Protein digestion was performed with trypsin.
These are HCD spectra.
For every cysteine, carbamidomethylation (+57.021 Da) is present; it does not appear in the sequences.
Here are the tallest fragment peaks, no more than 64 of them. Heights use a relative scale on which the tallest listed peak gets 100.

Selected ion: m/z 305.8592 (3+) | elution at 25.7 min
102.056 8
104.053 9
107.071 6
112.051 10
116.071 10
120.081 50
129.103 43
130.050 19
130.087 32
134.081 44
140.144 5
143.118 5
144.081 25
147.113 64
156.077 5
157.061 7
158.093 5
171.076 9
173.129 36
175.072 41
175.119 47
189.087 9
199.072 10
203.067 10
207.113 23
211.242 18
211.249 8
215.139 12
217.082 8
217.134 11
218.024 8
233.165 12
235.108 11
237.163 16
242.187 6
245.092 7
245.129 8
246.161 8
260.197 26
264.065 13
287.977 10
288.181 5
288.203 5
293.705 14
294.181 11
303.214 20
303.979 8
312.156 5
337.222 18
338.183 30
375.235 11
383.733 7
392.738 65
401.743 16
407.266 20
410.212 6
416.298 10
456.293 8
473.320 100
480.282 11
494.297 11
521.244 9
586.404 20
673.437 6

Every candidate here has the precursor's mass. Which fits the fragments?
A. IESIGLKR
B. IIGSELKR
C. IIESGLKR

IESIGLKR, labeled A. Match counts for b and y ions: 10 for A, 4 for B and 6 for C.

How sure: very high
Interpreted peaks: 175.119 y1 +R; 303.214 y2 +K; 416.298 y3 +L; 473.320 y4 +G; 237.163 y4(2+); 586.404 y5 +I; 293.705 y5(2+); 673.437 y6 +S; 337.222 y6(2+); 401.743 y7(2+) +E; 158.093 y1-17; 456.293 y4-17; 392.738 y7-18(2+); 312.156 b3-18; 215.139 a2; 102.056 E immonium